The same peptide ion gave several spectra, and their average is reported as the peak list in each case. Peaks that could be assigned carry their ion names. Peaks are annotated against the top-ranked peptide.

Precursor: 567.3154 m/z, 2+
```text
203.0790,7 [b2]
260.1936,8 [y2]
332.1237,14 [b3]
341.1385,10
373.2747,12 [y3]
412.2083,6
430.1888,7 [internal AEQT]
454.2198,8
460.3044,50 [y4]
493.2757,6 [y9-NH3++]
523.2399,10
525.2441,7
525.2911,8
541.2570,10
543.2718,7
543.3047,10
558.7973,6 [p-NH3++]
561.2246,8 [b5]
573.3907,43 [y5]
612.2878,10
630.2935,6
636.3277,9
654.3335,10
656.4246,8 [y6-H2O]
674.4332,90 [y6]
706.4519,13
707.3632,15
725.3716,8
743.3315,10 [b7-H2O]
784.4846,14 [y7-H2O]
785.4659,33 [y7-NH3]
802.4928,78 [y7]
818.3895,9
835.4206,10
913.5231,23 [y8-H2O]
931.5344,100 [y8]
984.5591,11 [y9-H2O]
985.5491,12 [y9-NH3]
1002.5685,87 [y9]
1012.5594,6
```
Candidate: MAEQTLSLLK (99%)
PTMs: none | Theoretical neutral mass: 1132.6162 Da | Share of listed intensity explained: 79% | Order taken from the database: L9-K10

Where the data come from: Species: Zea mays. Ions fragmented via CID.